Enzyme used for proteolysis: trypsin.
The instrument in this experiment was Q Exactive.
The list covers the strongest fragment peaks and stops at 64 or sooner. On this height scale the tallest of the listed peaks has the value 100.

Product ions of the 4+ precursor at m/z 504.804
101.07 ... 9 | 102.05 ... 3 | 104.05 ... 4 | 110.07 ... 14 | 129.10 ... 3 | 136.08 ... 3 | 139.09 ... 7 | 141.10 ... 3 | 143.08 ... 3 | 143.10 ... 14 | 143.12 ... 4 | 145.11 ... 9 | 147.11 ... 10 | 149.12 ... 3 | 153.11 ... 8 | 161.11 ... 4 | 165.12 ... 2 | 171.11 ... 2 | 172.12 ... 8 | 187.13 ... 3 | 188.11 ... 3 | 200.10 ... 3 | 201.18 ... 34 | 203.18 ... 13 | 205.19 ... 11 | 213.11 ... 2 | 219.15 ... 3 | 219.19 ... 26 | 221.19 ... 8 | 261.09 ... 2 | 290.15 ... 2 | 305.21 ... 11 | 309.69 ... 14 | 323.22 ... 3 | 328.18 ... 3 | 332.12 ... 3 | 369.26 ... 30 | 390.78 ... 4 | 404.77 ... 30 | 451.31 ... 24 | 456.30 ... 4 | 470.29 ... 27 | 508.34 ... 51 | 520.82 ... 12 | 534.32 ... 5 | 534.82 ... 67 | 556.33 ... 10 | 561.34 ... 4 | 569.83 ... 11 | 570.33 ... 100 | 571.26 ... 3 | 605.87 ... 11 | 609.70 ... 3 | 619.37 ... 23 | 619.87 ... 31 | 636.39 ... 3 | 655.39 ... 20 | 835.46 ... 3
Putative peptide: [iTRAQ8plex]-K[iTRAQ8plex]AMEAVAAQGK[iTRAQ8plex], confident, 99%
Chemical formula: C67[13C]21H154N23[15N]3O24S; Bonds covered: 10 of 10; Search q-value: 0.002
Labelled peaks: b5²⁺ (570.33); b4²⁺ (534.82); y2 (508.34); b6²⁺ (619.87); b1²⁺ (369.26); b2²⁺ (404.77); b3²⁺ (470.29); y1 (451.31); y3-NH3 (619.37); b7²⁺ (655.39); whole tag (305.21); imm Q (101.07); imm M (104.05); int(AV-CO) (143.12); int(AA) (143.08); y3 (636.39); int(AQ) (200.10); imm E (102.05); int(AME) (332.12); int(AV) (171.11)